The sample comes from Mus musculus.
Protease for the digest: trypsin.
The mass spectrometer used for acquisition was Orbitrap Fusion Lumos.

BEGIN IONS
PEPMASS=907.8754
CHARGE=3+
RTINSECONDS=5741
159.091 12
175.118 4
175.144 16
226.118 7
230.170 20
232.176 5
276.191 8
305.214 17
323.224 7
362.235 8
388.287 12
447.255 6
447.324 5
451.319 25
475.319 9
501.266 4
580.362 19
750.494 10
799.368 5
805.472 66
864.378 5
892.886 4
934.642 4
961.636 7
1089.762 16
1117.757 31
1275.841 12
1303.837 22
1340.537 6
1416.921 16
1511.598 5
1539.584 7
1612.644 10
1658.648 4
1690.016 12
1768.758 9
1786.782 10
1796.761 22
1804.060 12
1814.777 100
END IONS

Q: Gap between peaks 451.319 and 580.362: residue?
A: gap=129.043; residue=glutamate (E); residue mass=129.043

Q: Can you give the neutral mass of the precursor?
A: The neutral mass is 2720.604 Da, from (m/z − 1.00728) × 3.

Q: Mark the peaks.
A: 451.319 = y1+, 580.362 = y2+, 805.472 = y4+, 362.235 = b1+, 475.319 = b2+, 1117.757 = b5+, 1303.837 = b6+, 1416.921 = b7+, 1690.016 = b10+, 1804.060 = b11+, 447.324 = a2+, 1089.762 = a5+, 1275.841 = a6+, 226.118 = int(PQ), 159.091 = immonium W, 305.214 = intact tag

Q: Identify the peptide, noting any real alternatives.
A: [TMTpro]-GIK[TMTpro]PIWISGENIPQEK[TMTpro]
P(correct): 99%
Alternatives: none close

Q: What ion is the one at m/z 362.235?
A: Peak m/z 362.235 -> b1+: the first residue (G), charge 1+.

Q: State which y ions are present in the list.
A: y1, y2 and y4.

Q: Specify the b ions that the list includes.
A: b1, b2, b5, b6, b7, b10 and b11.